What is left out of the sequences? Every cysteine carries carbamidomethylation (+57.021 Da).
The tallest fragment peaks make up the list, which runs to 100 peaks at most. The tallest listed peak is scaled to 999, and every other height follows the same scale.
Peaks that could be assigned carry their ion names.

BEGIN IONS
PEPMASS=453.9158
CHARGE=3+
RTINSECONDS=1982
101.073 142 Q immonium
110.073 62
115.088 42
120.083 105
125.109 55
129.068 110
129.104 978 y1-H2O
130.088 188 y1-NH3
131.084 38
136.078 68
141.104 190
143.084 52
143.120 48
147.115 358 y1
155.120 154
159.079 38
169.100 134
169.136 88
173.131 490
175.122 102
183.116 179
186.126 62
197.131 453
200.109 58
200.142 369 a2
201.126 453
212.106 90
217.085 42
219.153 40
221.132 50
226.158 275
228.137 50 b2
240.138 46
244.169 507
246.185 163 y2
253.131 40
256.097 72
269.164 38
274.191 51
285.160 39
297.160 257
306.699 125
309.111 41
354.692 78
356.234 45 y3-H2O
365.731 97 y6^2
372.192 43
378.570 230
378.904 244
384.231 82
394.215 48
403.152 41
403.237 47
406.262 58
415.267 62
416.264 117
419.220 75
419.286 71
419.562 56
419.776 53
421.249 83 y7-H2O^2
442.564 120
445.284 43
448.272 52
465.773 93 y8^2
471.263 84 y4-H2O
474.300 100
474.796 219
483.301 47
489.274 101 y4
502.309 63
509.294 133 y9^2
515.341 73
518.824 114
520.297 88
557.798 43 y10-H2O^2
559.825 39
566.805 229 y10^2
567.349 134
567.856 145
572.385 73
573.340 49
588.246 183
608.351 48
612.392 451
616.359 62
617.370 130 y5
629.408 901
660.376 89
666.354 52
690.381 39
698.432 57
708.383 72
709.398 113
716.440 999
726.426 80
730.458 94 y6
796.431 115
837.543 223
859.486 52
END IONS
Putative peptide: NLDSAEIKDQVK (strong, 90%)
Modifications: none; Error: +15.7 ppm; Matched intensity: 24%; Backbone bonds with an ion: 8 of 11; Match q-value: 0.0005; Neutral mass: 1358.726 Da; Order taken from the database: N1-L2, A5-E6, D9-Q10
Likely interfering peptide: RNDSDISAVEVR [z=3] - y1 175.122, y2 274.191, y3 403.237, y4 502.309, y5 573.340, b5 588.246, y6 660.376

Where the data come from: Recorded for this sample: material: bacterial cells; medium: meat simulation medium; time: exponential growth phase. enzyme=trypsin. Acquired on Q Exactive HF-X with HCD.